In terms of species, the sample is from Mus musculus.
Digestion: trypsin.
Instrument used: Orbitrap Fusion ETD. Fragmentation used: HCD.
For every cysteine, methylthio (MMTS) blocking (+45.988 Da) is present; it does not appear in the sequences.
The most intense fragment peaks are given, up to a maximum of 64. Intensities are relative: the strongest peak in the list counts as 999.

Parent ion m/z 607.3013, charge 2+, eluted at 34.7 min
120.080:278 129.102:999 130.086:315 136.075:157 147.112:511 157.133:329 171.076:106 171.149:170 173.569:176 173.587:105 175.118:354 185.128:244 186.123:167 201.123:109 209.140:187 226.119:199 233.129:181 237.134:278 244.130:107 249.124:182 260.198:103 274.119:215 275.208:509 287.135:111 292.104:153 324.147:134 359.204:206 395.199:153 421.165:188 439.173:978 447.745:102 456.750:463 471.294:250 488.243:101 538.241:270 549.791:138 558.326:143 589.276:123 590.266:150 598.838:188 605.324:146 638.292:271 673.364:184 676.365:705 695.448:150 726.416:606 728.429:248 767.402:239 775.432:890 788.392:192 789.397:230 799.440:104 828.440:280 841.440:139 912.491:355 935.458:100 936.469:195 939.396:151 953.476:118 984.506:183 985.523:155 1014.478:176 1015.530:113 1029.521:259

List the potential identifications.
1. DWHVANTDKK	99%

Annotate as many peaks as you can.
y1-H2O 129.102, b3 439.173, y7 775.432, y6 676.365, y1 147.112, y2 275.208, y8²⁺ 456.750, y8 912.491, y1-NH3 130.086, b4 538.241, a2 274.119, b3-H2O 421.165, b8 939.396, y5 605.324, y9²⁺ 549.791, internal-ANT 287.135, y8-H2O²⁺ 447.745

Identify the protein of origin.
Transaldolase (Taldo1, Q93092), residues 195 to 204.

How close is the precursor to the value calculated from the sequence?
Error -0.6 ppm vs. calculated m/z 607.3016.

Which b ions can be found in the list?
b3, b4 and b8.

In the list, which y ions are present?
y1, y2, y5, y6, y7, y8 and y9.